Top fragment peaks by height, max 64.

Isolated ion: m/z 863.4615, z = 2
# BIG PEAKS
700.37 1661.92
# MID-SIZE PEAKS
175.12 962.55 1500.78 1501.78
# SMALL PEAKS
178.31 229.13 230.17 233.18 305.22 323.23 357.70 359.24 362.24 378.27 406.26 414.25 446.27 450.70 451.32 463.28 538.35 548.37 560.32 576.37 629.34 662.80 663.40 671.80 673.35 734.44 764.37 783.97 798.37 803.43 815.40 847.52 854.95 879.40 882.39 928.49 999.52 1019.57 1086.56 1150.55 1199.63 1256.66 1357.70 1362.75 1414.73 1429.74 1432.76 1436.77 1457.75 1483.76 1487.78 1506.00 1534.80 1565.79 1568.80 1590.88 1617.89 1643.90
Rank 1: (+304.21)-TGISAIDGM(+15.99)NSIAR (0.99)
Modifications: a TMTpro tag on the N-terminus and oxidation on M9 | Elemental formula: C65[13C]7H125N19[15N]2O25S | Calculated mass: 1724.9052 Da | Mass error: +1.9 ppm | Share of listed intensity explained: 47% | Bond coverage: 12 of 13 | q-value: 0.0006 | Protein: V-type proton ATPase subunit B, brain isoform (Atp6v1b2, P62814) | Organism: Mus musculus | Precursor neutral mass: 1724.908 Da | Order not shown by the fragments: I12-A13
Annotated peaks: 175.12: y1 | 229.13: y2-NH3 | 305.22: tag ion | 359.24: y3 | 378.27: a1 | 406.26: b1 | 446.27: y4 | 463.28: b2 | 548.37: a3 | 560.32: y5 | 576.37: b3 | 663.40: b4 | 700.37: y7-CH4SO | 734.44: b5 | 764.37: y7 | 815.40: y8-CH4SO | 847.52: b6 | 854.95: prec-NH3 2+ | 879.40: y8 | 928.49: y9-CH4SO | 962.55: b7 | 999.52: y10-CH4SO | 1019.57: b8 | 1086.56: y11-CH4SO | 1150.55: y11 | 1199.63: y12-CH4SO | 1256.66: y13-CH4SO

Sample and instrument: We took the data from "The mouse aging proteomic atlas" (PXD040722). The sample derives from Mus musculus. Recorded for this sample: strain: C57BL/6J; genotype: wild type; mixed in run: ages 6, 15, 24 and 30 months. Enzyme: trypsin. Data acquired on Orbitrap Fusion Lumos.